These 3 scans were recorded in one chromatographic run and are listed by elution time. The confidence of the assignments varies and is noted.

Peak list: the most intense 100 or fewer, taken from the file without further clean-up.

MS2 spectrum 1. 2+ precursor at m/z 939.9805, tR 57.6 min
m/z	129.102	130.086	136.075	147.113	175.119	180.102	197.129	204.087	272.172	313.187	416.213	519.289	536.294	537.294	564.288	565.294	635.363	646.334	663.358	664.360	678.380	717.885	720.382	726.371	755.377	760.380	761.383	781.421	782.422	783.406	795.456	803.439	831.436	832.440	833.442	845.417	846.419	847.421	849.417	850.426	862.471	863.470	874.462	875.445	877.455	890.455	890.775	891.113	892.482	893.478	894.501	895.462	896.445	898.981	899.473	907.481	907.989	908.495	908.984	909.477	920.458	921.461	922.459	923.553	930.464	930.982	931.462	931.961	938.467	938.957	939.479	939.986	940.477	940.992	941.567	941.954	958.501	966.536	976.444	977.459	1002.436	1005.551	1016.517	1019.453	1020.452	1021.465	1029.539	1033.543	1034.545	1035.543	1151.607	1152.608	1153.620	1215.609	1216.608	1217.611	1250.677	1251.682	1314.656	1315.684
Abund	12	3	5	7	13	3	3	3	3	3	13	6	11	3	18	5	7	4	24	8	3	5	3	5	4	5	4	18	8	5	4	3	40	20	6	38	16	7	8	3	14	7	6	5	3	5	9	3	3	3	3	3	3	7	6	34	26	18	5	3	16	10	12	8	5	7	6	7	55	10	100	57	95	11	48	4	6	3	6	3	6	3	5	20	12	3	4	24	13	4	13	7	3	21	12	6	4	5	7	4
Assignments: 175.119 is y1, 313.187 is b3, 416.213 is b8-18^2, 536.294 is a5, 537.294 is a5+i, 564.288 is b5, 565.294 is b5+i, 635.363 is a6, 646.334 is b6-17, 663.358 is b6, 664.360 is b6+i, 720.382 is b7, 726.371 is y13^2, 781.421 is y7-64, 782.422 is y7-64+i, 845.417 is y7, 846.419 is y7+i, 847.421 is y7+2i, 849.417 is b8, 850.426 is b8+i, 894.501 is y8-64, 907.481 is prec-64^2, 907.989 is prec-64^2+i, 908.495 is prec-64^2+2i, 920.458 is b9, 921.461 is b9+i, 922.459 is b9+2i, 930.464 is prec-18^2, 939.479 is prec^2, 939.986 is prec^2+i, 958.501 is y8, 1005.551 is a10, 1016.517 is b10-17, 1029.539 is y9, 1033.543 is b10, 1034.545 is b10+i, 1035.543 is b10+2i, 1151.607 is y11-64, 1152.608 is y11-64+i, 1153.620 is y11-64+2i, 1215.609 is y11, 1216.608 is y11+i, 1217.611 is y11+2i, 1250.677 is y12-64, 1251.682 is y12-64+i
What it could be: {"ALQNHVGEALPPEM(ox)VTR with an M+1 precursor": "confident"}
Modified residues: oxidation on M14; Protein: MTOR-associated protein MEAK7 (MEAK7, Q6P9B6); Protein positions: 49-65; Order not shown by the fragments: A1-Q3, P11-T16

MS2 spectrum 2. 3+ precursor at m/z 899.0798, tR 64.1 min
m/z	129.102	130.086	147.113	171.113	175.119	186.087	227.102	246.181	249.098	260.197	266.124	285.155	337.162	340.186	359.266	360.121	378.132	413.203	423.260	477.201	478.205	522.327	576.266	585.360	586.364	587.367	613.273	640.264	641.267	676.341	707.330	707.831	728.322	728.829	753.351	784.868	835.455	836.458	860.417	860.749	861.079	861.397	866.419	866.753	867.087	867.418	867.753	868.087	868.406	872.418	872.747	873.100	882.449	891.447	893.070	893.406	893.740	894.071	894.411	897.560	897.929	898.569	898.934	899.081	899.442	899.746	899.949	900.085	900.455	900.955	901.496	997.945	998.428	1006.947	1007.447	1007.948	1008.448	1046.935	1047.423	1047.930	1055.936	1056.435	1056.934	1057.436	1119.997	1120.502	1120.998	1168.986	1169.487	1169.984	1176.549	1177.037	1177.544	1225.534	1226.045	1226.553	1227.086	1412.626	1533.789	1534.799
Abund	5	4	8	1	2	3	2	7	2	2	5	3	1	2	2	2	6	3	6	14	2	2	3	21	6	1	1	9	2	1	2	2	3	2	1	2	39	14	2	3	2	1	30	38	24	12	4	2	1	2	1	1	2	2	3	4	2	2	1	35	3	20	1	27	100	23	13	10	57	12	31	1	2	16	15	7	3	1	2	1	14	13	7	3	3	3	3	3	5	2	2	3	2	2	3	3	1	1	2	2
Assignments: 129.102 is y1-18, 130.086 is y1-17, 147.113 is y1, 171.113 is b2, 246.181 is y2, 340.186 is internal-PEI, 359.266 is y3, 585.360 is y5, 586.364 is y5+i, 587.367 is y5+2i, 728.322 is b14-98^2, 728.829 is b14-98^2+i, 784.868 is b15-98^2, 866.419 is prec-98^3, 866.753 is prec-98^3+i, 867.087 is prec-98^3+2i, 867.418 is prec-98^3+3i, 893.070 is prec-18^3, 893.406 is prec-18^3+i, 893.740 is prec-18^3+2i, 894.071 is prec-18^3+3i, 899.081 is prec^3, 998.428 is b19^2, 1006.947 is b20-98^2, 1007.447 is b20-98^2+i, 1007.948 is b20-98^2+2i, 1008.448 is b20-98^2+3i, 1046.935 is b20-18^2, 1047.423 is b20-17^2, 1047.930 is b20-17^2+i, 1055.936 is b20^2, 1056.435 is b20^2+i, 1056.934 is b20^2+2i, 1057.436 is b20^2+3i, 1119.997 is b22-98^2, 1120.502 is b22-98^2+i, 1120.998 is b22-98^2+2i, 1168.986 is b22^2, 1169.487 is b22^2+i, 1169.984 is b22^2+2i, 1176.549 is b23-98^2, 1225.534 is b23^2, 1226.045 is b23^2+i, 1226.553 is b23^2+2i
What it could be: {"LGADES(ph)EEEGRRGSLSNAGDPEIVK": "tentative", "LGADESEEEGRRGS(ph)LSNAGDPEIVK": "doubtful"}
These differ only in where the modification sits.
Protein: Nardilysin (NRDC, O43847); Protein positions: 81-105

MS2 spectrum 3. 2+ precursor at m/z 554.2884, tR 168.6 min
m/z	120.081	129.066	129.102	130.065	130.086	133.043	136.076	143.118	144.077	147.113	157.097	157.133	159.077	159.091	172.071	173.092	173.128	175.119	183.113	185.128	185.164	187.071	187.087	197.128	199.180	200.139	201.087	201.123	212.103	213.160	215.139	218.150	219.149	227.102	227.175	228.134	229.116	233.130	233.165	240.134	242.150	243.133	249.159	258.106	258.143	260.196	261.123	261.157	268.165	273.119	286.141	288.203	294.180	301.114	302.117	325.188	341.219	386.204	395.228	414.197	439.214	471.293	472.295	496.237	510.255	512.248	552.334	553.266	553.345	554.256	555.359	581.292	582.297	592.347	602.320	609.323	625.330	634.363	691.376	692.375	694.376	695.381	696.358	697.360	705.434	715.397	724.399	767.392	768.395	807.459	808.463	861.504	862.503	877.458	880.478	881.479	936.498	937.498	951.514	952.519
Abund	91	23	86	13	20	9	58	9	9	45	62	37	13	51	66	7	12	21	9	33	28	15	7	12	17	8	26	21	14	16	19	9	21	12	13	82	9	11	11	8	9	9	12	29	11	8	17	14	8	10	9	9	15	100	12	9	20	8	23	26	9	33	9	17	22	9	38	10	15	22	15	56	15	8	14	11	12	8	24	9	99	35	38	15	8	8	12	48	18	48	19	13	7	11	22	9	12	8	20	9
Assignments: 120.081 is Imm-F, 129.102 is y1-18, 130.086 is y1-17, 144.077 is a2, 147.113 is y1, 172.071 is b2, 273.119 is a3, 294.180 is y2, 301.114 is b3, 302.117 is b3+i, 386.204 is a4, 395.228 is y3, 414.197 is b4, 510.255 is y4, 581.292 is y5, 582.297 is y5+i, 694.376 is y6, 695.381 is y6+i, 807.459 is y7, 808.463 is y7+i, 936.498 is y8, 937.498 is y8+i
What it could be: {"(carb)-GAEILADTFK": "fairly confident"}
Modified residues: carbamylation on the N-terminus; Protein: N(G),N(G)-dimethylarginine dimethylaminohydrolase 1 (DDAH1, O94760); Protein positions: 150-159; Order not shown by the fragments: G1-A2

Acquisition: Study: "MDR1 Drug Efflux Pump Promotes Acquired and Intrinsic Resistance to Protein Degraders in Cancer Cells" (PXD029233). Sample species: Homo sapiens. Cells lysed in HEPES/4% SDS; LysC and trypsin digestion; C18 and PGC cleanup; label-free nanoLC on a 50 cm C18 column with a 305 min gradient; Q Exactive or Q Exactive Plus, top-15 data-dependent acquisition. Sample details: strain: SUM159; material: cancer cells; resistance: MZ1-resistant; extract: total proteome. Proteins were digested with trypsin. The data were collected using HCD fragmentation.